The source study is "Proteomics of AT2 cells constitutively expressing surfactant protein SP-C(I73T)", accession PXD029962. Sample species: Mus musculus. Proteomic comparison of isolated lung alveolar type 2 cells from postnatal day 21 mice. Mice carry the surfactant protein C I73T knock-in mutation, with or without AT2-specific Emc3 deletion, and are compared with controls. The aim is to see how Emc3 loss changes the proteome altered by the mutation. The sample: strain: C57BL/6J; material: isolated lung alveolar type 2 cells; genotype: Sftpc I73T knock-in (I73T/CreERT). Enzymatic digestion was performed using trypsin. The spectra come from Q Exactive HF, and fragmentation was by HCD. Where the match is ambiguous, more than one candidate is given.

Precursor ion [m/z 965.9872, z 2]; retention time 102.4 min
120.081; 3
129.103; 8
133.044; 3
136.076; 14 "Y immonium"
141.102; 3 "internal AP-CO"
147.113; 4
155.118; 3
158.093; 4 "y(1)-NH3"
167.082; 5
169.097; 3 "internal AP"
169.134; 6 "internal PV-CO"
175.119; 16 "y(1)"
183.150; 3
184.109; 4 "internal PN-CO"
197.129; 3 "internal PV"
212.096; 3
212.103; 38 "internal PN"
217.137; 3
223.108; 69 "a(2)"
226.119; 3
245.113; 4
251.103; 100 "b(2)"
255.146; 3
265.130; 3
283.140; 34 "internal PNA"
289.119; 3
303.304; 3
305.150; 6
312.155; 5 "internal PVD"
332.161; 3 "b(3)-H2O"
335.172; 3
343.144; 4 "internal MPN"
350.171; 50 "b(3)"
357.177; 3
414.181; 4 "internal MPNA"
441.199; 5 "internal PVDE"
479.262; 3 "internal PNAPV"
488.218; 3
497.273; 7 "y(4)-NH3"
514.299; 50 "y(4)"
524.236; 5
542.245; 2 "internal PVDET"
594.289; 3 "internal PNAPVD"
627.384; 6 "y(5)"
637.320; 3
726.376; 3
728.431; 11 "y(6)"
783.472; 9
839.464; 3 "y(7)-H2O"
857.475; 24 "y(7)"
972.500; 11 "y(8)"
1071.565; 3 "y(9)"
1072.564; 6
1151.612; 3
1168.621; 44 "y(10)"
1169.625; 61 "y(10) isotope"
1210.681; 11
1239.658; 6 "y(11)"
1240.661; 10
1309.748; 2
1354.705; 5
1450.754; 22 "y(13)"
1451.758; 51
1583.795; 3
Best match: SYVMPNAPVDETIPLER
ID confidence: confident, 99%
Modifications: none; Theoretical neutral mass: 1929.9506 Da; Mass error: +4.8 ppm; Backbone bonds with an ion: 12 of 16; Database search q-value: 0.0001; From protein: Endonuclease G, mitochondrial (Endog, O08600); Location: 243-259; Taxon: Mus musculus; Neutral mass: 1929.960 Da; Order not shown by the fragments: S1-Y2, P5-N6, P14-E16